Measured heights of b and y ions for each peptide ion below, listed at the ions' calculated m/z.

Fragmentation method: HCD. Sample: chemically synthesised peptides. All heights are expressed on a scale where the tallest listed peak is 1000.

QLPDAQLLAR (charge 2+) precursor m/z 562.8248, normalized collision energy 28
pic 175.119 intensité 20 y1
pic 242.150 intensité 200 b2
pic 246.156 intensité 40 y2
pic 359.240 intensité 50 y3
pic 442.253 intensité 780 y8^2+
pic 472.324 intensité 70 y4
pic 498.795 intensité 30 y9^2+
pic 525.267 intensité 20 b5
pic 600.383 intensité 60 y5
pic 671.420 intensité 110 y6
pic 786.447 intensité 70 y7
pic 883.500 intensité 1000 y8

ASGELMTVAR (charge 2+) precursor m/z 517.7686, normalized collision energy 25
pic 159.076 intensité 320 b2
pic 175.119 intensité 60 y1
pic 216.098 intensité 50 b3
pic 246.156 intensité 120 y2
pic 345.140 intensité 270 b4
pic 345.224 intensité 130 y3
pic 345.702 intensité 40 y6^2+
pic 410.223 intensité 10 y7^2+
pic 438.734 intensité 40 y8^2+
pic 446.272 intensité 560 y4
pic 458.225 intensité 160 b5
pic 482.250 intensité 100 y9^2+
pic 577.313 intensité 1000 y5
pic 589.265 intensité 60 b6
pic 690.397 intensité 810 y6
pic 819.439 intensité 110 y7
pic 876.461 intensité 640 y8
pic 963.493 intensité 80 y9

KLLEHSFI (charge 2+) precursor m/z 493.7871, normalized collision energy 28
pic 132.102 intensité 389 y1
pic 242.186 intensité 153 b2
pic 279.170 intensité 680 y2
pic 311.190 intensité 222 b5^2+
pic 354.706 intensité 805 b6^2+
pic 355.270 intensité 111 b3
pic 366.202 intensité 97 y3
pic 428.240 intensité 1000 b7^2+
pic 484.313 intensité 111 b4
pic 503.261 intensité 361 y4
pic 621.372 intensité 431 b5
pic 632.304 intensité 181 y5
pic 708.404 intensité 514 b6
pic 745.388 intensité 500 y6
pic 855.472 intensité 222 b7
pic 858.472 intensité 472 y7

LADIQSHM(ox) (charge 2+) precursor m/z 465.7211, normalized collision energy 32
pic 166.053 intensité 830 y1
pic 185.128 intensité 710 b2
pic 300.155 intensité 700 b3
pic 303.112 intensité 790 y2
pic 390.144 intensité 680 y3
pic 413.239 intensité 50 b4
pic 518.203 intensité 310 y4
pic 631.287 intensité 380 y5
pic 746.314 intensité 1000 y6
pic 817.351 intensité 700 y7

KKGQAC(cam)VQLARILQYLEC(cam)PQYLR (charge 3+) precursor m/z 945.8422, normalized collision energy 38
pic 129.102 intensité 1000 b2^2+
pic 175.119 intensité 730 y1
pic 257.197 intensité 190 b2
pic 288.203 intensité 110 y2
pic 314.219 intensité 50 b3
pic 451.266 intensité 50 y3
pic 513.314 intensité 50 b5
pic 620.851 intensité 40 b11^2+
pic 676.378 intensité 280 y5
pic 677.393 intensité 70 b12^2+
pic 836.408 intensité 330 y6
pic 879.496 intensité 90 b15^2+
pic 911.985 intensité 100 y14^2+
pic 965.451 intensité 190 y7
pic 968.527 intensité 90 y15^2+
pic 1000.559 intensité 50 b17^2+
pic 1032.557 intensité 170 y16^2+
pic 1078.535 intensité 180 y8
pic 1082.091 intensité 140 y17^2+
pic 1162.106 intensité 250 y18^2+
pic 1197.625 intensité 190 y19^2+
pic 1241.598 intensité 100 y9
pic 1261.654 intensité 110 y20^2+
pic 1290.165 intensité 580 y21^2+
pic 1354.212 intensité 100 y22^2+
pic 1369.657 intensité 60 y10

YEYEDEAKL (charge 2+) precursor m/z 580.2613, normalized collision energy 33
pic 132.102 intensité 40 y1
pic 260.197 intensité 470 y2
pic 293.113 intensité 1000 b2
pic 331.234 intensité 290 y3
pic 434.208 intensité 20 y7^2+
pic 456.177 intensité 50 b3
pic 460.277 intensité 130 y4
pic 575.304 intensité 270 y5
pic 585.219 intensité 20 b4
pic 700.246 intensité 20 b5
pic 704.346 intensité 220 y6
pic 867.409 intensité 680 y7
pic 996.452 intensité 190 y8

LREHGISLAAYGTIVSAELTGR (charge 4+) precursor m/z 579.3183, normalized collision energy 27
pic 232.140 intensité 80 y2
pic 333.188 intensité 140 y3
pic 353.703 intensité 30 b6^2+
pic 367.196 intensité 30 y7^2+
pic 397.219 intensité 30 b7^2+
pic 416.730 intensité 50 y8^2+
pic 446.272 intensité 230 y4
pic 453.761 intensité 50 b8^2+
pic 457.246 intensité 110 b13^3+
pic 489.280 intensité 210 b9^2+
pic 524.799 intensité 310 b10^2+
pic 536.294 intensité 30 b4
pic 552.306 intensité 20 y11^2+
pic 556.974 intensité 40 b16^3+
pic 575.315 intensité 390 y5
pic 606.330 intensité 170 b11^2+
pic 634.841 intensité 290 b12^2+
pic 646.352 intensité 320 y6
pic 685.365 intensité 750 b13^2+
pic 695.044 intensité 30 b20^3+
pic 704.875 intensité 30 y14^2+
pic 706.399 intensité 30 b6
pic 733.384 intensité 1000 y7
pic 734.394 intensité 190 y21^3+
pic 741.907 intensité 200 b14^2+
pic 791.441 intensité 110 b15^2+
pic 832.452 intensité 420 y8
pic 834.957 intensité 40 b16^2+
pic 861.475 intensité 30 y17^2+
pic 934.997 intensité 70 b18^2+
pic 945.536 intensité 30 y9
pic 977.553 intensité 30 b9
pic 1048.590 intensité 70 b10

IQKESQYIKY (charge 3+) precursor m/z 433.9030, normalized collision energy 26
pic 182.081 intensité 370 y1
pic 242.150 intensité 174 b2
pic 293.663 intensité 87 b5^2+
pic 310.176 intensité 543 y2
pic 357.693 intensité 43 b6^2+
pic 423.260 intensité 217 y3
pic 439.224 intensité 22 b7^2+
pic 499.287 intensité 43 b4
pic 529.779 intensité 913 y8^2+
pic 586.324 intensité 500 y4
pic 593.809 intensité 1000 y9^2+
pic 714.378 intensité 109 b6
pic 801.414 intensité 87 y6
pic 877.441 intensité 174 b7
pic 930.457 intensité 174 y7
pic 990.525 intensité 65 b8

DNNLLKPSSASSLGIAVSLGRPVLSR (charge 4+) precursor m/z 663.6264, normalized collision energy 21
pic 230.077 intensité 40 b2
pic 344.120 intensité 40 b3
pic 364.232 intensité 20 y6^2+
pic 392.743 intensité 20 y7^2+
pic 449.285 intensité 30 y8^2+
pic 457.204 intensité 70 b4
pic 479.968 intensité 10 y14^3+
pic 492.801 intensité 30 y9^2+
pic 508.979 intensité 10 y15^3+
pic 520.772 intensité 30 b10^2+
pic 542.335 intensité 110 y10^2+
pic 564.288 intensité 40 b11^2+
pic 570.288 intensité 50 b5
pic 571.356 intensité 30 y5
pic 577.854 intensité 210 y11^2+
pic 607.804 intensité 20 b12^2+
pic 634.396 intensité 170 y12^2+
pic 652.041 intensité 50 y20^3+
pic 662.907 intensité 1000 y13^2+
pic 692.857 intensité 60 b14^2+
pic 694.383 intensité 10 b21^3+
pic 694.739 intensité 70 y21^3+
pic 719.449 intensité 130 y14^2+
pic 732.434 intensité 100 y22^3+
pic 749.399 intensité 30 b15^2+
pic 762.965 intensité 80 y15^2+
pic 770.129 intensité 40 y23^3+
pic 784.918 intensité 30 b16^2+
pic 806.481 intensité 100 y16^2+
pic 808.143 intensité 60 y24^3+
pic 834.452 intensité 20 b17^2+
pic 882.468 intensité 10 b8
pic 969.500 intensité 10 b9
pic 977.558 intensité 30 y20^2+
pic 1040.537 intensité 30 b10
pic 1127.569 intensité 20 b11
pic 1214.601 intensité 30 b12

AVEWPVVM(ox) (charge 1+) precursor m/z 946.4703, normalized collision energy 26
pic 171.113 intensité 20 b2
pic 265.122 intensité 100 y2
pic 300.155 intensité 90 b3
pic 461.243 intensité 1000 y4
pic 486.235 intensité 100 b4
pic 583.287 intensité 60 b5
pic 647.322 intensité 190 y5
pic 682.356 intensité 120 b6
pic 776.365 intensité 20 y6
pic 781.424 intensité 110 b7

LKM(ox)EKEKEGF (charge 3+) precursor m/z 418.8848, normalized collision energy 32
pic 166.086 intensité 680 y1
pic 195.114 intensité 150 b3^2+
pic 223.108 intensité 390 y2
pic 242.186 intensité 130 b2
pic 433.716 intensité 90 y7^2+
pic 480.245 intensité 270 y4
pic 507.234 intensité 440 y8^2+
pic 516.773 intensité 60 b8^2+
pic 571.282 intensité 1000 y9^2+
pic 609.288 intensité 350 y5
pic 737.383 intensité 190 y6
pic 866.425 intensité 320 y7
pic 1013.461 intensité 110 y8

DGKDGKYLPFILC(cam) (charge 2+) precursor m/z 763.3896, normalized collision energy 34
pic 173.056 intensité 10 b2
pic 179.048 intensité 1000 y1
pic 292.133 intensité 560 y2
pic 301.151 intensité 50 b3
pic 405.217 intensité 30 y3
pic 416.178 intensité 100 b4
pic 439.224 intensité 10 b8^2+
pic 473.199 intensité 30 b5
pic 487.751 intensité 30 b9^2+
pic 552.285 intensité 40 y4
pic 561.285 intensité 180 b10^2+
pic 601.294 intensité 90 b6
pic 617.827 intensité 130 b11^2+
pic 649.338 intensité 130 y5
pic 674.369 intensité 20 b12^2+
pic 762.422 intensité 60 y6
pic 764.357 intensité 80 b7
pic 877.441 intensité 330 b8
pic 974.494 intensité 20 b9
pic 1121.563 intensité 160 b10
pic 1225.629 intensité 10 y10
pic 1234.647 intensité 200 b11
pic 1347.731 intensité 40 b12